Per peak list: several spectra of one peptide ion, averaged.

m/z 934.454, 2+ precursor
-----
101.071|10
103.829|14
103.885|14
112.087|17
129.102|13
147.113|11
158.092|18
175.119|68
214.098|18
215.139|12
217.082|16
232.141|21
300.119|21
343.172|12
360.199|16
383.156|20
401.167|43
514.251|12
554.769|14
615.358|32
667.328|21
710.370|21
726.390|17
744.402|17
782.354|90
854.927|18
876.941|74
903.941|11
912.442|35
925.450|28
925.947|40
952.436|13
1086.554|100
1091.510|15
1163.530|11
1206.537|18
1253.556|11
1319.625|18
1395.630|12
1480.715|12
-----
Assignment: DTTTIIDGVGEEAAIQGR and a sodium ion in place of a proton (+21.982 Da), position not fixed by the fragments (high, 99%)
Protein: Chaperonin GroEL (groEL, P0A6F5)
Interpreted peaks:
-----
101.071|10 (imm Q)
103.829|14 (none)
103.885|14 (none)
112.087|17 (imm R-NH3)
129.102|13 (none)
147.113|11 (none)
158.092|18 (y1-NH3)
175.119|68 (y1)
214.098|18 (none)
215.139|12 (int. TI)
217.082|16 (b2)
232.141|21 (y2)
300.119|21 (b3-H2O)
343.172|12 (y3-NH3)
360.199|16 (y3)
383.156|20 (none)
401.167|43 (b4-H2O)
514.251|12 (b5-H2O)
554.769|14 (none)
615.358|32 (y6)
667.328|21 (none)
710.370|21 (none)
726.390|17 (y7-H2O)
744.402|17 (y7)
782.354|90 (b7)
854.927|18 (none)
876.941|74 (y17(2+))
903.941|11 (none)
912.442|35 (none)
925.450|28 (precursor-H2O(2+))
925.947|40 (precursor-NH3(2+))
952.436|13 (none)
1086.554|100 (y11)
1091.510|15 (none)
1163.530|11 (none)
1206.537|18 (y12-NH3)
1253.556|11 (b12)
1319.625|18 (y13-NH3)
1395.630|12 (b14)
1480.715|12 (none)
-----

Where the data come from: Origin (species): Escherichia coli. The data were collected using HCD fragmentation.